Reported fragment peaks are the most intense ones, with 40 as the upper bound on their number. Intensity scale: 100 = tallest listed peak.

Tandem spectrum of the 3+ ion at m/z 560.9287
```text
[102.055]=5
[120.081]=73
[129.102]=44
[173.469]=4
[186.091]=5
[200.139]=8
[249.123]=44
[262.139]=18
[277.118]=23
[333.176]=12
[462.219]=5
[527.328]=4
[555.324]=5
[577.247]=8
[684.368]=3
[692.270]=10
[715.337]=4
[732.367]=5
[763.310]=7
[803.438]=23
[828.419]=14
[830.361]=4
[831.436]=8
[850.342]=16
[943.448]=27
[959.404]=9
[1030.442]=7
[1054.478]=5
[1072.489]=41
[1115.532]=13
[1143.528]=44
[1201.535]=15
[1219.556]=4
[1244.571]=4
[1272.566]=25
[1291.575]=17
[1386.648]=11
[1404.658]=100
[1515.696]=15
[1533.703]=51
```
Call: FEIERGVSADDEAKD
Match probability: 99%
PTMs: none; Explained intensity: 63%; Backbone bonds with an ion: 11 of 14; Protein match: Nephronectin (NPNT, Q6UXI9); Position in protein: 399-413; Protein's organism: Homo sapiens; Observed mass: 1679.764 Da; Stretches of unproven order: E4-G6, K14-D15
Peak assignments:
```text
[102.055]=5 <E immonium>
[120.081]=73 <F immonium>
[129.102]=44 <n/a>
[173.469]=4 <n/a>
[186.091]=5 <n/a>
[200.139]=8 <int(AK)>
[249.123]=44 <a2>
[262.139]=18 <y2>
[277.118]=23 <b2>
[333.176]=12 <y3>
[462.219]=5 <y4>
[527.328]=4 <n/a>
[555.324]=5 <n/a>
[577.247]=8 <y5>
[684.368]=3 <n/a>
[692.270]=10 <y6>
[715.337]=4 <b6-NH3>
[732.367]=5 <b6>
[763.310]=7 <y7>
[803.438]=23 <a7>
[828.419]=14 <n/a>
[830.361]=4 <n/a>
[831.436]=8 <b7>
[850.342]=16 <y8>
[943.448]=27 <n/a>
[959.404]=9 <n/a>
[1030.442]=7 <n/a>
[1054.478]=5 <n/a>
[1072.489]=41 <n/a>
[1115.532]=13 <n/a>
[1143.528]=44 <n/a>
[1201.535]=15 <n/a>
[1219.556]=4 <b11>
[1244.571]=4 <n/a>
[1272.566]=25 <n/a>
[1291.575]=17 <y12>
[1386.648]=11 <y13-H2O>
[1404.658]=100 <y13>
[1515.696]=15 <y14-H2O>
[1533.703]=51 <y14>
```

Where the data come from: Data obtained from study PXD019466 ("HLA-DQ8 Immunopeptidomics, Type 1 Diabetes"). The sample was taken from Homo sapiens. Conditions of this sample: material: B lymphoblastoid cells (EBV-transformed), HLA-DQ8 immunopurified peptides; extract: anti-HLA-DQ immunoaffinity, acid elution. The peptides were analyzed without enzymatic digestion. The mass spectrometer was Orbitrap Fusion.